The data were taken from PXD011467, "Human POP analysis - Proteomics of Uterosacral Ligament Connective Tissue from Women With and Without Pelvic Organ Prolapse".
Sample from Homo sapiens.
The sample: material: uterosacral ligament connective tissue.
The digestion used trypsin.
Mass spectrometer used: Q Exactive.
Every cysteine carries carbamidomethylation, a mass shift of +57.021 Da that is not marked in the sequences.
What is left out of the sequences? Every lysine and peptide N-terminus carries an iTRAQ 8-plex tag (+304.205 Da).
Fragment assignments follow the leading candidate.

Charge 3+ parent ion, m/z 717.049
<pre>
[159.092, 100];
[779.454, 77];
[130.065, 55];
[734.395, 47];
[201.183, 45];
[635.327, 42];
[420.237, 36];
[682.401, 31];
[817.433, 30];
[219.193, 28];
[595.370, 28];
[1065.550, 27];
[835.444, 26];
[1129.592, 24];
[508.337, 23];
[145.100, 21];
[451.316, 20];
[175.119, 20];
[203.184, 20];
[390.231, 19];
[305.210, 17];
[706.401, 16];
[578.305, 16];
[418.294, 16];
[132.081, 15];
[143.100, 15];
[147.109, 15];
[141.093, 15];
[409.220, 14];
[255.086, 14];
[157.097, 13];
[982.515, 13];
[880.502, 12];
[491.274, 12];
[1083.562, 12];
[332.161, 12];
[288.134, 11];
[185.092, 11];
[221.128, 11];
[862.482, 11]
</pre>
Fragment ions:
  451.316 y1+
  508.337 y2+
  595.370 y3+
  682.401 y4+
  779.454 y5+
  390.231 y5++
  880.502 y6+
  420.237 b1+
  491.274 b2+
  578.305 b3+
  635.327 b4+
  734.395 b5+
  835.444 b6+
  982.515 b7+
  1083.562 b8+
  862.482 y6-H2O+
  817.433 b6-H2O+
  1065.550 b8-H2O+
  706.401 a5+
  157.097 internal GV
  185.092 internal PS
  288.134 internal TW
  159.092 W immonium
  305.210 cleaved tag
Suggested sequence: DASGVTFTWTPSSGK
Probability correct: 0.99
Chemical formula: C82[13C]14H149N23[15N]2O30; Monoisotopic mass: 2148.1313 Da; Intensity explained: 66%; Source protein: Immunoglobulin heavy constant alpha 1 (IGHA1, P01876); Position in protein: 154-168; Observed mass: 2148.125 Da; Order taken from the database: none